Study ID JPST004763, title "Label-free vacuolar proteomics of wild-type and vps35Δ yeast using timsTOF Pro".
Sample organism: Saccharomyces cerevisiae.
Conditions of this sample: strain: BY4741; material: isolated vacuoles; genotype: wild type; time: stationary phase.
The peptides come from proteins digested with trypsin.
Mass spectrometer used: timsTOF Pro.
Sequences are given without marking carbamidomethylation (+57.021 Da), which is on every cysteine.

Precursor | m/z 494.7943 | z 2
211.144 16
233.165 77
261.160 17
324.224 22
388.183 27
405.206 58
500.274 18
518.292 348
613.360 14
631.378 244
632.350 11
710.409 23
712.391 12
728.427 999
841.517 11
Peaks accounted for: 405.206: y3, 518.292: y4, 631.378: y5, 728.427: y6, 841.517: y7, 261.160: b2, 388.183: y3-NH3, 500.274: y4-H2O, 613.360: y5-H2O, 710.409: y6-H2O, 233.165: a2, 211.144: internal IP
Leading candidate: FIPLLTER [99%]
Chemical formula: C47H77N11O12; Intensity explained: 98%; Cleavages seen: 5 of 7; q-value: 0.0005; Source protein: Vacuole morphology and inheritance protein 14 (VAC14, Q06708); Location: 207-214; Organism: Saccharomyces cerevisiae